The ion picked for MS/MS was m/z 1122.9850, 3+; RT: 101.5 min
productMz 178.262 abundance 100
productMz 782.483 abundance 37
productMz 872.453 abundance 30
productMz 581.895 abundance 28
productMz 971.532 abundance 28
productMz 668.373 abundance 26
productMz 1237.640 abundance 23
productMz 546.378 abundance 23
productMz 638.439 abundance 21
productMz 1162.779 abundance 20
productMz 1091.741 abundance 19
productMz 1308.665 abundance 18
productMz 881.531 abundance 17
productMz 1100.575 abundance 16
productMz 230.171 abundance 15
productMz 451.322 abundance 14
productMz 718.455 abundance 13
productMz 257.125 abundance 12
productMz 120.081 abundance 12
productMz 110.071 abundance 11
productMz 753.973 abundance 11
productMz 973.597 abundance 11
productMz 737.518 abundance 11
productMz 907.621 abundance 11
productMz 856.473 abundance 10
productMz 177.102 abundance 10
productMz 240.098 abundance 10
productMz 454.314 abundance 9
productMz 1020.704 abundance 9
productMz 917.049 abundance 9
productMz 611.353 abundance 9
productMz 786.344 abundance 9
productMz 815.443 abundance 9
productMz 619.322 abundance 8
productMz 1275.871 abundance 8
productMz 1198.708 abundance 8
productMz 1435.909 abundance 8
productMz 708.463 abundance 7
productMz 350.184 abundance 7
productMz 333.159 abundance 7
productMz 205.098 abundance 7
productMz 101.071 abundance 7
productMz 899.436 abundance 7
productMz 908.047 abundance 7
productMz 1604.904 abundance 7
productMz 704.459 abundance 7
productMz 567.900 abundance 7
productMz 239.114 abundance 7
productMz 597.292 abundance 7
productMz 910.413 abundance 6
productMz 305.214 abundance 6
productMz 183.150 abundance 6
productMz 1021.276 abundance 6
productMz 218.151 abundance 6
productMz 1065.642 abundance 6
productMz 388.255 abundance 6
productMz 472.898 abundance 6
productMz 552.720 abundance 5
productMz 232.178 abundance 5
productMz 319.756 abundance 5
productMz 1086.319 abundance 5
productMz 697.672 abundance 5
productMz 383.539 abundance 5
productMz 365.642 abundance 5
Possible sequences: {"[TMTpro]-K[TMTpro]GLIAAIC[Carbamidomethyl]AGPTALLAHEVGFGC[Carbamidomethyl]K[TMTpro]": "99%"}
Theoretical neutral mass: 3365.9137 Da; Precursor error: +5.8 ppm; Intensity explained: 63%; Bond coverage: 21 of 23; Observed mass: 3365.933 Da; Order not shown by the fragments: G2-L3, P11-T12
Peak labels:
productMz 178.262 abundance 100 ann none
productMz 782.483 abundance 37 ann b10^2
productMz 872.453 abundance 30 ann y5
productMz 581.895 abundance 28 ann b6^2
productMz 971.532 abundance 28 ann y6
productMz 668.373 abundance 26 ann y3
productMz 1237.640 abundance 23 ann y8
productMz 546.378 abundance 23 ann b5^2
productMz 638.439 abundance 21 ann b7^2
productMz 1162.779 abundance 20 ann b6
productMz 1091.741 abundance 19 ann b5
productMz 1308.665 abundance 18 ann y9
productMz 881.531 abundance 17 ann b12^2
productMz 1100.575 abundance 16 ann y7
productMz 230.171 abundance 15 ann none
productMz 451.322 abundance 14 ann y1
productMz 718.455 abundance 13 ann b8^2
productMz 257.125 abundance 12 ann none
productMz 120.081 abundance 12 ann F immonium
productMz 110.071 abundance 11 ann H immonium
productMz 753.973 abundance 11 ann b9^2
productMz 973.597 abundance 11 ann b14^2
productMz 737.518 abundance 11 ann b1
productMz 907.621 abundance 11 ann b3
productMz 856.473 abundance 10 ann none
productMz 177.102 abundance 10 ann internal GF-28
productMz 240.098 abundance 10 ann none
productMz 454.314 abundance 9 ann b3^2
productMz 1020.704 abundance 9 ann b4
productMz 917.049 abundance 9 ann b13^2
productMz 611.353 abundance 9 ann y2
productMz 786.344 abundance 9 ann none
productMz 815.443 abundance 9 ann y4
productMz 619.322 abundance 8 ann y8^2
productMz 1275.871 abundance 8 ann b7
productMz 1198.708 abundance 8 ann b18^2
productMz 1435.909 abundance 8 ann b8
productMz 708.463 abundance 7 ann none
productMz 350.184 abundance 7 ann none
productMz 333.159 abundance 7 ann none
productMz 205.098 abundance 7 ann internal GF
productMz 101.071 abundance 7 ann none
productMz 899.436 abundance 7 ann none
productMz 908.047 abundance 7 ann b13-18^2
productMz 1604.904 abundance 7 ann none
productMz 704.459 abundance 7 ann none
productMz 567.900 abundance 7 ann none
productMz 239.114 abundance 7 ann none
productMz 597.292 abundance 7 ann none
productMz 910.413 abundance 6 ann none
productMz 305.214 abundance 6 ann intact tag
productMz 183.150 abundance 6 ann none
productMz 1021.276 abundance 6 ann none
productMz 218.151 abundance 6 ann none
productMz 1065.642 abundance 6 ann b16^2
productMz 388.255 abundance 6 ann none
productMz 472.898 abundance 6 ann none
productMz 552.720 abundance 5 ann none
productMz 232.178 abundance 5 ann none
productMz 319.756 abundance 5 ann none
productMz 1086.319 abundance 5 ann none
productMz 697.672 abundance 5 ann none
productMz 383.539 abundance 5 ann none
productMz 365.642 abundance 5 ann none

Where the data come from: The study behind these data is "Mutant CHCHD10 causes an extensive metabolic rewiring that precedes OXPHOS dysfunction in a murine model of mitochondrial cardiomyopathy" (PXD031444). Sampled organism(s): Mus musculus. Experimental condition: material: heart. Digestion: trypsin. Spectra were acquired by HCD fragmentation; the instrument was Orbitrap Fusion Lumos.